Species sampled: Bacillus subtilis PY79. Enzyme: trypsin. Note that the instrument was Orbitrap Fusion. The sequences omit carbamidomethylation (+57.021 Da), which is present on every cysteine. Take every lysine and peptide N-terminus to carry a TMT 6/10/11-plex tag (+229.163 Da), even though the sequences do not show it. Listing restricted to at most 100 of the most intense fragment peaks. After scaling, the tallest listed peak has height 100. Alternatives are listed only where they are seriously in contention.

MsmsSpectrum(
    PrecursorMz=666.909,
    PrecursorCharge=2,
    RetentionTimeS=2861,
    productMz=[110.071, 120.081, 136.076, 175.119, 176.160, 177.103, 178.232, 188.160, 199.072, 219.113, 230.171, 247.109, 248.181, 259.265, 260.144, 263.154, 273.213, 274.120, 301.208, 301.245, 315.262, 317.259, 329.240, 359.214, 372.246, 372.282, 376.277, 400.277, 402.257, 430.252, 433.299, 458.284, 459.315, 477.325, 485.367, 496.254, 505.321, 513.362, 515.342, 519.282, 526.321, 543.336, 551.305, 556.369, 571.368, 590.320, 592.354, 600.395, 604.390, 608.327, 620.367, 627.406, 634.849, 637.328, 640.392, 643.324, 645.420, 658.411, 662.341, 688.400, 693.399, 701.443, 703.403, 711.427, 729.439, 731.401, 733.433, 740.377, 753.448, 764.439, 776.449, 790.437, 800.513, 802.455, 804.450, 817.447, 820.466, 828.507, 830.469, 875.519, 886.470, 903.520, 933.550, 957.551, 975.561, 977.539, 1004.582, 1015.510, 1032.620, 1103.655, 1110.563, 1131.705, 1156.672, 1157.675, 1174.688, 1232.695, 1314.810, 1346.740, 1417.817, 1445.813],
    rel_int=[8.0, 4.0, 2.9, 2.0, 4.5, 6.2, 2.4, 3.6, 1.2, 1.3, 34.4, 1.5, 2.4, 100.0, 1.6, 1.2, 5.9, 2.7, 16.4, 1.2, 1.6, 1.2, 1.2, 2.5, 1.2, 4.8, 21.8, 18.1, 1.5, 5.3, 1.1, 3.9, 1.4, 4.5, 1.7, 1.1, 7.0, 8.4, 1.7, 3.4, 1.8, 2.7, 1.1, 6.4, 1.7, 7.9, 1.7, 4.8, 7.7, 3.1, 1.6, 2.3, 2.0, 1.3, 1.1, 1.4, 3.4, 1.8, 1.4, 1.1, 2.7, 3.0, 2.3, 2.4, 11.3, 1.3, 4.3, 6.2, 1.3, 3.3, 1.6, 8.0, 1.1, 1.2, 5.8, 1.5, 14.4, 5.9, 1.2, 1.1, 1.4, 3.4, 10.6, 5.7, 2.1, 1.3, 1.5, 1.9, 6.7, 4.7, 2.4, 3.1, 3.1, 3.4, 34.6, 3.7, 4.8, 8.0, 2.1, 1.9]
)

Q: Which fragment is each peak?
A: 376.277 y1; 505.321 y2; 604.390 y3; 733.433 y4; 820.466 y5; 933.550 y6; 1032.620 y7; 301.208 b1; 400.277 b2; 513.362 b3; 600.395 b4; 729.439 b5; 828.507 b6; 957.551 b7; 802.455 y5-H2O; 711.427 b5-H2O; 273.213 a1; 372.282 a2; 485.367 a3; 701.443 a5; 800.513 a6; 230.171 tag ion

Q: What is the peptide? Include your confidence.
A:
1. AVISEVEK (99%)

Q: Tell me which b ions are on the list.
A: b1, b2, b3, b4, b5, b6 and b7.